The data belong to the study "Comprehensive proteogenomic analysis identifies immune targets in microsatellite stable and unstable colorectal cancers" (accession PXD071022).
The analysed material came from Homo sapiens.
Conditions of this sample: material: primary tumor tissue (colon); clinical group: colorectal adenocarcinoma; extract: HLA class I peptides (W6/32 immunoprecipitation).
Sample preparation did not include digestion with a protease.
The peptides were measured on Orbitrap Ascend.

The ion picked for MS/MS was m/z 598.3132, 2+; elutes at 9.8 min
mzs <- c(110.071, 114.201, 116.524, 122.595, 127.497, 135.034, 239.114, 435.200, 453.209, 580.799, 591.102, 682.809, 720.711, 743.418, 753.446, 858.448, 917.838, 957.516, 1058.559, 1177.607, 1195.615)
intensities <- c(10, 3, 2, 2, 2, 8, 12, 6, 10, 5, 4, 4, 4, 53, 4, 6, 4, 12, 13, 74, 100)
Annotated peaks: 743.418: y7 | 858.448: y8 | 957.516: y9 | 1058.559: y10 | 239.114: b2 | 453.209: b4 | 435.200: b4-H2O | 1195.615: prec | 110.071: imm H
Sequence: HTVDPGSAKQR
ID confidence: 0.90
Calculated monoisotopic mass: 1194.6105 Da
Bonds covered: 4 of 10
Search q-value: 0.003